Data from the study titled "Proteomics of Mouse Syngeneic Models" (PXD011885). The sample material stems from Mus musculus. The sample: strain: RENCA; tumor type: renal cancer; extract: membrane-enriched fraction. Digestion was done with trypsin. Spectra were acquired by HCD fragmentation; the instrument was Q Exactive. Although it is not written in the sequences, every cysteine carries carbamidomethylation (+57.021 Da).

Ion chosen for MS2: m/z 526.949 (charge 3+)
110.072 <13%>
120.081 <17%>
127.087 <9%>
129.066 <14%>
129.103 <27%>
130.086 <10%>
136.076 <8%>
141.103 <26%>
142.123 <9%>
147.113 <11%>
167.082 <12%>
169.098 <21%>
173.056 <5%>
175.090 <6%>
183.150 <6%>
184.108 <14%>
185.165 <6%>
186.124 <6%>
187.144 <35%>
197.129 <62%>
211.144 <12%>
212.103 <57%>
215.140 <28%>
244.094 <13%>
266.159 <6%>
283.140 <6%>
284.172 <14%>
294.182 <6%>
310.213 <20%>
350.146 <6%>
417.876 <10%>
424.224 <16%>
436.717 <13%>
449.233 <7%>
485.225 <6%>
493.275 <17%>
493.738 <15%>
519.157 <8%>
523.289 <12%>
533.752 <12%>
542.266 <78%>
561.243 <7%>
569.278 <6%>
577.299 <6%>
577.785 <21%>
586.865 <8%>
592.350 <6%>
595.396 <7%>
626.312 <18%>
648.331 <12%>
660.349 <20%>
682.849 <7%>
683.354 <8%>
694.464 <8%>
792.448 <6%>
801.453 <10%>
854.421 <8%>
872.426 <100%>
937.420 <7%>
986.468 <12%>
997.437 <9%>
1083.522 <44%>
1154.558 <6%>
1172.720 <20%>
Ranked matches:
1. ITLPAPNPDHVGGYK - near certain
Mods: none
Monoisotopic mass: 1577.8202 Da
Intensity explained: 75%
Cleavages seen: 10 of 14
Source protein: Electrogenic aspartate/glutamate antiporter SLC25A13, mitochondrial (Slc25a13, Q9QXX4)
Precursor neutral mass: 1577.825 Da
Order not shown by the fragments: I1-T2, P8-D9, G12-Y14
Fragment matches:
147.11	y1
424.22	y4
523.29	y5
660.35	y6
872.43	y8
436.72	y8 2+
986.47	y9
493.74	y9 2+
1083.52	y10
542.27	y10 2+
1154.56	y11
577.79	y11 2+
626.31	y12 2+
417.88	y12 3+
682.85	y13 2+
215.14	b2
129.10	y1-H2O
130.09	y1-NH3
854.42	y8-H2O
485.23	y9-NH3 2+
533.75	y10-NH3 2+
197.13	b2-H2O
310.21	b3-H2O
187.14	a2
141.10	int(PA-CO)
169.10	int(PA)
183.15	int(LP-CO)
184.11	int(PN-CO)
211.14	int(LP)
212.10	int(PN)
283.14	int(APN)
350.15	int(PDH)
561.24	int(PNPDH)
110.07	imm(H)
136.08	imm(Y)
683.35	y13 2+ iso1